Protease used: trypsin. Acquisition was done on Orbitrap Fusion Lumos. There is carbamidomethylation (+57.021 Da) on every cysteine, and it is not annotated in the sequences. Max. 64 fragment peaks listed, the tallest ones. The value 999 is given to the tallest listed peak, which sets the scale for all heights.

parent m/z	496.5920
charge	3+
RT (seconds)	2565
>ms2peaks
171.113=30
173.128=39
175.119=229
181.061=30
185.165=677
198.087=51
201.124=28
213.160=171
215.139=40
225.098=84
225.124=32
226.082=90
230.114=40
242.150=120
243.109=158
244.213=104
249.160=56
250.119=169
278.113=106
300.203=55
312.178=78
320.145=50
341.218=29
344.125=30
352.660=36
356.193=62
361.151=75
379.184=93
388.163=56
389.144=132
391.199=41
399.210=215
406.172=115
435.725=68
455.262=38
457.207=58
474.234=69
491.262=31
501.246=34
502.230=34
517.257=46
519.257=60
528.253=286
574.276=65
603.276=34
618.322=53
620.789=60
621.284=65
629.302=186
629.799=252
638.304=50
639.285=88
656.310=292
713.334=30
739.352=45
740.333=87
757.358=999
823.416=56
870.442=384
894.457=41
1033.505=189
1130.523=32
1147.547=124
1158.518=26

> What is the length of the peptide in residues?
Residue count: 12.

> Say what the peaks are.
y6 at 757.358, a2 at 185.165, y7 at 870.442, y5 at 656.310, y4 at 528.253, y10-17(2+) at 629.799, y1 at 175.119, y3 at 399.210, y8 at 1033.505, y10-18(2+) at 629.302, b2 at 213.160, internal NY-28 at 250.119, internal QN at 243.109, y9 at 1147.547, internal LQ at 242.150, internal QNY at 406.172, internal NY at 278.113, y6(2+) at 379.184, y5-17 at 639.285, y6-17 at 740.333, internal SH at 225.098, y2 at 312.178, y7(2+) at 435.725, y9(2+) at 574.276, internal LQN at 356.193, internal LQNY at 519.257, b5 at 618.322, y10(2+) at 638.304, y5-17(2+) at 320.145, y8(2+) at 517.257, y6-18 at 739.352, internal NYI at 391.199, internal TQ at 230.114, internal IT at 215.139, b4 at 455.262, y9-17 at 1130.523, b3 at 341.218

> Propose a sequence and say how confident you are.
- VLQNYITQESHR | 99%

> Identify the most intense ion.
The ion y6 accounts for m/z 757.358: the last 6 residues (TQESHR), charge 1+.

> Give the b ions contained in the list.
b2, b3, b4 and b5.

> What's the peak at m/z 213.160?
Ion b2 is the peak at m/z 213.160: the first 2 residues (VL), charge 1+.

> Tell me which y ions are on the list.
y1, y2, y3, y4, y5, y6, y7, y8, y9 and y10.